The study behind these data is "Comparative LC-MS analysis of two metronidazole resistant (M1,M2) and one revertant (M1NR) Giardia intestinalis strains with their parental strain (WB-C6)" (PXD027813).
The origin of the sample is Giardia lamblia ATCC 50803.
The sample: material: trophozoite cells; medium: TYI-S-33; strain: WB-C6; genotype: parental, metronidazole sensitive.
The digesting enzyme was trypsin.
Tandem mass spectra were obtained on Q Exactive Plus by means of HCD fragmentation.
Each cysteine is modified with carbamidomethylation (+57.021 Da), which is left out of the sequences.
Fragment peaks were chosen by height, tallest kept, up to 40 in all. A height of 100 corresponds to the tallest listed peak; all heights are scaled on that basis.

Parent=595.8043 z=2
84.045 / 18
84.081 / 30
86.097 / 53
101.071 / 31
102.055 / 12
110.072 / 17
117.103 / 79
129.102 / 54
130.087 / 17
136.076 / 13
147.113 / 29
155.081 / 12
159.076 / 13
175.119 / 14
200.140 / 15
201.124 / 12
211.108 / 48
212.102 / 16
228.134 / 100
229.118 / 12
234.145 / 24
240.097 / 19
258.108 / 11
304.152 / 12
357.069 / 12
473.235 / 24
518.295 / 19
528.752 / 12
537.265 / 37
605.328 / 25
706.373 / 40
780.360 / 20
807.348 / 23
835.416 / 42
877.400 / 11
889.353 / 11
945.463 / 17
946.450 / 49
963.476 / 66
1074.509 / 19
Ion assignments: [(84.045, "immonium E-H2O"), (84.081, "immonium K-NH3"), (86.097, "immonium L/I"), (101.071, "immonium Q"), (102.055, "immonium E"), (129.102, "y1-H2O"), (130.087, "y1-NH3"), (147.113, "y1"), (200.140, "a2"), (201.124, "int(LS)"), (211.108, "b2-NH3"), (228.134, "b2"), (234.145, "y2"), (240.097, "int(QE-H2O)"), (258.108, "int(QE)"), (473.235, "y9-H2O 2+"), (518.295, "y5"), (537.265, "y10-H2O 2+"), (605.328, "y6"), (706.373, "y7"), (835.416, "y8"), (945.463, "y9-H2O"), (946.450, "y9-NH3"), (963.476, "y9"), (1074.509, "y10-NH3")]
Candidate: VQQETSGNLSK
Conf.: high, 99%
Mods: none | Theoretical neutral mass: 1189.5939 Da | Mass error: +0.1 ppm | Intensity explained: 74% | Protein: PX domain-containing protein (GL50803_0016595, A8B344) | Position in protein: 149-159